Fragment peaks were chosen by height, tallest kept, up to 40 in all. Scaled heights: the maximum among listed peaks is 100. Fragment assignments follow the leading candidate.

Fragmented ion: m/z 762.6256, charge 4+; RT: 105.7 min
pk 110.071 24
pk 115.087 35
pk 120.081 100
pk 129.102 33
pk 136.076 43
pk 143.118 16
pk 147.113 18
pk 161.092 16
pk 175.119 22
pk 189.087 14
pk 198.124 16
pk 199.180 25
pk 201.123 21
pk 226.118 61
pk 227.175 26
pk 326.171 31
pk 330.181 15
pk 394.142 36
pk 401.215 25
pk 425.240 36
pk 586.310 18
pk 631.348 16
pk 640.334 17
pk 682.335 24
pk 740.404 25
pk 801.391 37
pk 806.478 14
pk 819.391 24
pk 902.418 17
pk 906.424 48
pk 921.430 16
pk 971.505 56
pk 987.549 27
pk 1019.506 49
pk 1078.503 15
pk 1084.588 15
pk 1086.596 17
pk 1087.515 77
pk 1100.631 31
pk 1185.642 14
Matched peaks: 147.113 = y1 | 921.430 = y8 | 902.418 = y15++ | 1087.515 = y19++ | 189.087 = b2 | 971.505 = b9 | 129.102 = y1-H2O | 1078.503 = y19-H2O++ | 631.348 = b6-H2O | 161.092 = a2 | 110.071 = H immonium | 120.081 = F immonium
Sequence: TSFSLLPQPSSVMLEEDHKVEESC(+57.02)AVK
Probability correct: 60%
Further peaks fit a co-eluting peptide: MDFILSHALYC(+57.02)R [z=2] - 175.119 = y1 | 394.142 = b3 | 682.335 = y5 | 819.391 = y6 | 906.424 = y7 | 1019.506 = y8

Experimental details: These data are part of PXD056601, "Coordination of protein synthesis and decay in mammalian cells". This sample is of Mus musculus origin. Proteolysis: trypsin. Note that the data were acquired on Orbitrap Exploris 480 with HCD fragmentation.